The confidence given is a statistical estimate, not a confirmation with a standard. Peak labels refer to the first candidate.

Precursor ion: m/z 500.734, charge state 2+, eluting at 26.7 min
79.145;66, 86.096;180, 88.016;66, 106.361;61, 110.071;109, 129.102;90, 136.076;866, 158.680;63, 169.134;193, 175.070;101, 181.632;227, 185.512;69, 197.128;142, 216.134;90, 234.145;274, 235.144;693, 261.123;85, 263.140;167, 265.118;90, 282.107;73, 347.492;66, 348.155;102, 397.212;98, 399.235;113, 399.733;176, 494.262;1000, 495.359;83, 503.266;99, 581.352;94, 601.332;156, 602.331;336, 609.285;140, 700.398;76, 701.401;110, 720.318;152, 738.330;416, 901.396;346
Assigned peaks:
  129.102 y1-H2O
  136.076 imm(Y)
  216.134 y2-H2O
  234.145 y2
  235.144 a2
  261.123 internal PY
  263.140 b2
  348.155 internal PYS
  397.212 y3
  494.262 y4
  609.285 y5
  720.318 y6-H2O
  738.330 y6
  901.396 y7
Rank 1: VYEDPYSK
Certainty: confident
Chemical formula: C46H65N9O16 | Monoisotopic mass: 999.4549 Da | Backbone bonds with an ion: 6 of 7 | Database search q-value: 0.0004 | Measured neutral mass: 999.453 Da | Order taken from the database: S7-K8

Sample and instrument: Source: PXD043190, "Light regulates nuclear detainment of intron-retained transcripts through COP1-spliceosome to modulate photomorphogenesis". The analysed material came from Arabidopsis thaliana. Experimental condition: genotype: DCS2 overexpression (YFP tag); treatment: immunoprecipitation bait DCS2 (YFP tag). Protease: trypsin. Mass spectrometer Orbitrap Fusion, fragmentation HCD.